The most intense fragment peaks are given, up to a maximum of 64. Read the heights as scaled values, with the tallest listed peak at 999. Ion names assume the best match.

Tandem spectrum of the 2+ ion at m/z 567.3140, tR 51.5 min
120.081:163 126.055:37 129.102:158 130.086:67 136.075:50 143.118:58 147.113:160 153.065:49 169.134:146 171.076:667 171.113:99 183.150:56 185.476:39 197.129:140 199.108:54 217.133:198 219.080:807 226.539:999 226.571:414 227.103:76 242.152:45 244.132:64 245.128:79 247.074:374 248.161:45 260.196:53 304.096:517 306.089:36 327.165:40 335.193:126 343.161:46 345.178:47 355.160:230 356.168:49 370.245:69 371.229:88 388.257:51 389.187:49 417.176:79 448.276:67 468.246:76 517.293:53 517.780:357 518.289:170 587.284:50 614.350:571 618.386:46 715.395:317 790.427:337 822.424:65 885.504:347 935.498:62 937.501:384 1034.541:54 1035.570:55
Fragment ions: 147.113 is y1 +K, 248.161 is y2 +T, 335.193 is y3 +S, 448.276 is y4 +I, 618.386 is y6 +AV, 790.427 is y8 +GD, 937.501 is y9 +F, 517.780 is y10^2 +P, 197.129 is b2 +VP, 587.284 is b6, 129.102 is y1-H2O, 130.086 is y1-NH3, 715.395 is y7-H2O, 169.134 is a2, 343.161 is int(GDAV), 371.229 is int(AVIS), 417.176 is int(PFGD), 120.081 is F immonium
Matches:
- VPFGDAVISTK	0.99
Modified residues: none | Chemical formula: C52H84N12O16 | Calculated monoisotopic mass: 1132.6128 Da | Explained intensity: 29% | Bond coverage: 9 of 10 | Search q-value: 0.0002 | Measured neutral mass: 1132.613 Da | Order not fixed by the main ion series: G4-D5
Further peaks fit a co-eluting peptide: DMGLTPEQLK (2+, m/z 566.29): 247.074 is b2, 260.196 is y2, 304.096 is b3, 388.257 is y3, 614.350 is y5, 885.504 is y8

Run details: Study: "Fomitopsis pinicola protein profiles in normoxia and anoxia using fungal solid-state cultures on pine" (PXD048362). Sample: Fomitopsis pinicola. Digest: trypsin. Source instrument: Orbitrap Exploris 480.